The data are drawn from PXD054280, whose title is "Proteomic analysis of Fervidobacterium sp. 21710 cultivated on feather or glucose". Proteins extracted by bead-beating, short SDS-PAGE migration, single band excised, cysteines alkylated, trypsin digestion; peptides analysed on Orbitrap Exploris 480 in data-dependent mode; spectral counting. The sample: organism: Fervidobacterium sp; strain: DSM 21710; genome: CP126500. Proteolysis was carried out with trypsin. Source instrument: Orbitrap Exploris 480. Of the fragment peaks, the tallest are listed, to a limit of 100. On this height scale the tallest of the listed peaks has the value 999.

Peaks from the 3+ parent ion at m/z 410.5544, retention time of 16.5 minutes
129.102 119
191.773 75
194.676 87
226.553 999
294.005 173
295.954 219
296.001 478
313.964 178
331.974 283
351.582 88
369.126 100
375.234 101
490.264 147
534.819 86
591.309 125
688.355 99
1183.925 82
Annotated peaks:
  375.234 y3
  490.264 y4
  591.309 y5
  688.355 y6
Sequence: VEKANPTDISR [90%]
PTMs: none; Chemical formula: C51H88N16O19; Calculated mass: 1228.6412 Da; Precursor error: +0.2 ppm; Share of listed intensity explained: 14%; From protein: pullulanase (pulA, Q9XDB5); Protein positions: 175-185; Observed mass: 1228.641 Da; Residues whose order the peaks leave open: V1-N5, I9-R11